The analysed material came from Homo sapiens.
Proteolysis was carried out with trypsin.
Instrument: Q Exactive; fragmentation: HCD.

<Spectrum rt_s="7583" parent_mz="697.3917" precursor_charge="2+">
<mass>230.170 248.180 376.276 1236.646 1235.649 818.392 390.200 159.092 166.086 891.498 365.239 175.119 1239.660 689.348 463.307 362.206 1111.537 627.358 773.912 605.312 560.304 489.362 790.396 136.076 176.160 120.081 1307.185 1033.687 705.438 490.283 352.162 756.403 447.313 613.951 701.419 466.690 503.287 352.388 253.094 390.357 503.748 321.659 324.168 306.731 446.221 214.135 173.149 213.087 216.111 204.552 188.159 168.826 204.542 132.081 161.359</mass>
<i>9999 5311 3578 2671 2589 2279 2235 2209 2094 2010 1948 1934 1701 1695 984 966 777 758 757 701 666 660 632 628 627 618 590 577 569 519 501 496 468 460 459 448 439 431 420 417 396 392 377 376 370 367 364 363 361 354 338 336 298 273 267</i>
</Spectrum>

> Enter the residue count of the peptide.
A total of 8 residues.

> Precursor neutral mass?
Applying (m/z − 1.00728) × 2 yields 1392.769 Da.

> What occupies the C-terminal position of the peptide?
That is lysine (K).

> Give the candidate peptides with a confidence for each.
[+229.1629]-C[+57.0215]IGEELSK[+229.1629]
Match probability: 99%

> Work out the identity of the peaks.
- 230.17: whole tag
- 362.21: a(1)
- 376.28: y(1)
- 390.20: b(1)
- 463.31: y(2)
- 503.29: b(2)
- 560.30: b(3)
- 689.35: b(4)
- 705.44: y(4)
- 790.40: a(5)
- 818.39: b(5)
- 891.50: y(6)

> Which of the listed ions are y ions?
y1, y2, y4 and y6.

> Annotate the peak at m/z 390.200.
The signal at m/z 390.200 is annotated b(1): the first residue (C), charge 1+.